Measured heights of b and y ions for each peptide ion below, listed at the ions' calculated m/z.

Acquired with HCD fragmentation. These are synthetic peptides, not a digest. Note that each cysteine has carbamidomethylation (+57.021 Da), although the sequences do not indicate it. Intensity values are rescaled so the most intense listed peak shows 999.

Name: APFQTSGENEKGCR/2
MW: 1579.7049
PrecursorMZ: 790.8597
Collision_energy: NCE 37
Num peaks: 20
169.097 509 b_2
175.119 100 y_1
316.166 140 b_3
392.171 240 y_3
444.224 90 b_4
518.727 70 y_9(2+)
520.266 260 y_4
569.251 70 y_10(2+)
633.281 40 y_11(2+)
649.309 100 y_5
706.815 90 y_12(2+)
755.341 120 y_13(2+)
763.352 240 y_6
892.394 50 y_7
932.411 50 b_9
949.416 340 y_8
1036.448 719 y_9
1137.495 999 y_10
1265.554 350 y_11
1412.622 390 y_12

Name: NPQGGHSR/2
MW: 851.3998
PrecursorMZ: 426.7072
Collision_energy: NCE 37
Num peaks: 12
175.119 240 y_1
212.103 20 b_2
228.619 20 y_4(2+)
257.130 30 y_5(2+)
262.151 170 y_2
340.162 30 b_3
369.686 160 y_7(2+)
399.210 20 y_3
456.231 150 y_4
513.253 999 y_5
641.311 330 y_6
738.364 30 y_7

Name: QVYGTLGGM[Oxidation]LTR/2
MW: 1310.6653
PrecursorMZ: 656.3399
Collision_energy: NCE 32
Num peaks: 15
175.119 195 y_1
228.134 463 b_2
276.167 73 y_2
382.210 49 y_7(2+)
389.251 49 y_3
391.198 97 b_3
448.219 12 b_4
536.286 37 y_4
593.308 171 y_5
650.329 999 y_6
763.413 414 y_7
864.461 171 y_8
921.482 548 y_9
1084.546 804 y_10
1183.614 37 y_11

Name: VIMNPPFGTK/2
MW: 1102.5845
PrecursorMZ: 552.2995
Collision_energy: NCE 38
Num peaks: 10
147.113 200 y_1
213.160 220 b_2
248.160 40 y_2
305.182 50 y_3
323.682 40 y_6(2+)
452.250 60 y_4
549.303 250 y_5
646.356 999 y_6
760.399 80 y_7
891.439 100 y_8

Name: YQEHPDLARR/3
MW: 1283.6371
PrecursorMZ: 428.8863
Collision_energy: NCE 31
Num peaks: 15
175.119 240 y_1
258.174 440 y_4(2+)
292.129 230 b_2
315.688 50 y_5(2+)
364.214 679 y_6(2+)
402.257 30 y_3
421.172 40 b_3
432.744 559 y_7(2+)
497.265 999 y_8(2+)
515.341 140 y_4
558.231 20 b_4
561.294 589 y_9(2+)
630.368 30 y_5
727.421 190 y_6
770.310 40 b_6

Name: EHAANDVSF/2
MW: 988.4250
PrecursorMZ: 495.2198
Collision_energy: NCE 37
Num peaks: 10
166.086 999 y_1
253.118 569 y_2
267.109 519 b_2
319.630 20 b_6(2+)
338.146 410 b_3
409.183 120 b_4
523.226 100 b_5
638.253 529 b_6
737.321 80 b_7
824.353 20 b_8